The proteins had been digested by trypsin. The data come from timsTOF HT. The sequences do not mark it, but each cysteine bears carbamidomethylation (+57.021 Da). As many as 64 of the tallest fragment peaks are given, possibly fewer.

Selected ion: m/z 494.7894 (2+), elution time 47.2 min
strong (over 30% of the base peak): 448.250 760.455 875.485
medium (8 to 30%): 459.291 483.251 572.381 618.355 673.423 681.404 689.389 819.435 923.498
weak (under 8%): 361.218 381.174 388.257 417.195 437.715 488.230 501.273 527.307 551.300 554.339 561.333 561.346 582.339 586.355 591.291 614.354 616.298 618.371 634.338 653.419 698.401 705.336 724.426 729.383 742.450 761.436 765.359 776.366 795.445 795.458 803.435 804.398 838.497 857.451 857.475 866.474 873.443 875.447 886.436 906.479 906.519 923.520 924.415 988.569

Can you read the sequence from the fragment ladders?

The 2+ precursor at m/z 494.7894 corresponds to a neutral mass of 987.564 Da.

Start at 19.018 (water plus a proton) and follow the y series from the C-terminus:
y(n) 388.257: +369.239 = an unread stretch
y(n) 459.291: +71.034 = A
y(n) 572.381: +113.090 = L/I
y(n) 673.423: +101.042 = T
y(n) 760.455: +87.032 = S
y(n) 875.485: +115.030 = D
Intact peptide (MH+) less the final y ion: 113.09 = L/I

In the b series, reading runs from the N-terminus and begins at a proton (1.007):
b(n) 417.195: +416.188 = an unread stretch
b(n) 729.383: +312.188 = tentatively R + R
Taking water and the last b ion from MH+ leaves 241.18 = a mass that would fit K + L/I

Joining the ladders at b 729.383 and y 388.257: 128.06 = Q

These steps get as far as LDSTLAQ[gap 241.18], leaving the gaps open. L = Leu or Ile.

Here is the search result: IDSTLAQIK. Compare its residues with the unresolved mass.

241.18 = IK (calculated 241.179)
The whole peptide comes to 987.560 Da, against 987.564 measured.

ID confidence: 0.99
Peak annotations: 388.257 is y3 | 459.291 is y4 | 572.381 is y5 | 673.423 is y6 | 760.455 is y7 | 875.485 is y8 | 417.195 is b4 | 729.383 is b7 | 742.450 is y7-H2O | 857.475 is y8-H2O | 988.569 is p